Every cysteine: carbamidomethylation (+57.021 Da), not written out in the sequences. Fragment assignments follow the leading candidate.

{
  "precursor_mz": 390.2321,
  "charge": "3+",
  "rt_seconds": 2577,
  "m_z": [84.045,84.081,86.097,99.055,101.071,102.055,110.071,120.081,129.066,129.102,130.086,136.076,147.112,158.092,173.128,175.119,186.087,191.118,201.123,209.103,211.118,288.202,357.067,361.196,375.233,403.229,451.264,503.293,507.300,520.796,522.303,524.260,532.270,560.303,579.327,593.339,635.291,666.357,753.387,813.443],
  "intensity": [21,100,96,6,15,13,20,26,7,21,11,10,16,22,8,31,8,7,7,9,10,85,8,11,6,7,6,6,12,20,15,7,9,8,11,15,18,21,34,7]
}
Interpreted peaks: K-NH3 immonium 84.081 | L/I immonium 86.097 | y2 288.202 | y1 175.119 | y1-NH3 158.092 | E-H2O immonium 84.045 | y9++ 520.796 | E immonium 102.055 | b5-NH3 507.300 | y4 532.270 | y7 813.443 | y3 403.229
Ranked matches:
1. KARPALEDLR (high)
Mods: none
Formula: C50H89N17O15
Monoisotopic mass: 1167.6724 Da
Explained intensity: 55%
Bonds covered: 6 of 9
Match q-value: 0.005
Specificity: one end was not made by the enzyme
Residues whose order the peaks leave open: A2-R3, P4-L6

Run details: Digestion enzyme: trypsin. The measurements were made on Q Exactive Plus.